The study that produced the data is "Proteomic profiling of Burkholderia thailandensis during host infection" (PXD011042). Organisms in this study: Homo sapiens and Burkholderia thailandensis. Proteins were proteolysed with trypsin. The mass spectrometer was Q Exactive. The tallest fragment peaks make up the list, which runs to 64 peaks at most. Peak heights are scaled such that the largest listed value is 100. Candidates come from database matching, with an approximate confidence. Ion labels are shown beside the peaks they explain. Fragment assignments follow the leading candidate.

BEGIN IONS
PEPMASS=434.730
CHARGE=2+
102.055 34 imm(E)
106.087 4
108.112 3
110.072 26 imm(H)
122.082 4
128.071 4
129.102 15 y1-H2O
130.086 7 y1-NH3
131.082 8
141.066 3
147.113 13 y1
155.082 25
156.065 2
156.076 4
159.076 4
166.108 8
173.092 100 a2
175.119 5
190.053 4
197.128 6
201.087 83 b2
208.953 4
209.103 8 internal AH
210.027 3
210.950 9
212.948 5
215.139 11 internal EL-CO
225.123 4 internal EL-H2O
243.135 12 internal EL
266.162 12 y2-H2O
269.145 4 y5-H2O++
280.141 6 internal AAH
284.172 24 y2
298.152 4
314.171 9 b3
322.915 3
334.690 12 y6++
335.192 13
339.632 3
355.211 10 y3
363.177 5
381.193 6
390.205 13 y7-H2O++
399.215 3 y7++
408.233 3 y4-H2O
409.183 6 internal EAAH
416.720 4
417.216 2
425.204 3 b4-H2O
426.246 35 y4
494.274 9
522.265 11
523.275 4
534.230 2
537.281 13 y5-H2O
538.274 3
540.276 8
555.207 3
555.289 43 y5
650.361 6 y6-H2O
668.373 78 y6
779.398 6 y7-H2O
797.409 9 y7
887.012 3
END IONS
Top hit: AELEAAHK
Certainty: 0.99
Competing matches: none in contention
Elemental formula: C37H61N11O13
Intensity explained: 76%
Cleavages seen: 7 of 7
From protein: ATP synthase subunit b (atpF, Q2STE5)
Organism: Burkholderia thailandensis
Observed mass: 867.445 Da
Residues the ladder does not order: none